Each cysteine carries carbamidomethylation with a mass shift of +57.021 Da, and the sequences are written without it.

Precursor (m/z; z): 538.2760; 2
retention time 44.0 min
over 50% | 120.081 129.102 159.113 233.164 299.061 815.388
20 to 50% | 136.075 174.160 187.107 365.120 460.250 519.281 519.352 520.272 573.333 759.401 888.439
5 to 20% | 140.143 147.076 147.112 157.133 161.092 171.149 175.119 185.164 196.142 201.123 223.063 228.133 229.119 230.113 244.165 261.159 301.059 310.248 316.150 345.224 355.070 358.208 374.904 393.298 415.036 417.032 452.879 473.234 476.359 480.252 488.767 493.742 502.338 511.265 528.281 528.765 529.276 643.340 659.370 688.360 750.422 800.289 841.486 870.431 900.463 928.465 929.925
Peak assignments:
147.11,y_1 +K
244.17,y_2 +P
358.21,y_3 +N
473.23,y_4 +D
643.34,y_6 +AV
815.39,y_8 +GD
928.47,y_9 +L
261.16,b_2 +FL
129.10,y_1-H2O
233.16,a_2
120.08,imm F
Interpretation: FLGDAVDNPK - 99%
PTMs: none; Molecular formula: C48H74N12O16; Mass error: +2.7 ppm; Share of listed intensity explained: 34%; Precursor neutral mass: 1074.537 Da; Order not shown by the fragments: G3-D4, A5-V6

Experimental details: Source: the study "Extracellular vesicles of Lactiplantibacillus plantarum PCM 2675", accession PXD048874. Sample conditions: organism: Lactiplantibacillus plantarum; strain: PCM 2675; material: extracellular vesicles; medium: MRS agar. Peptides were generated by digestion with trypsin. The instrument was Q Exactive HF.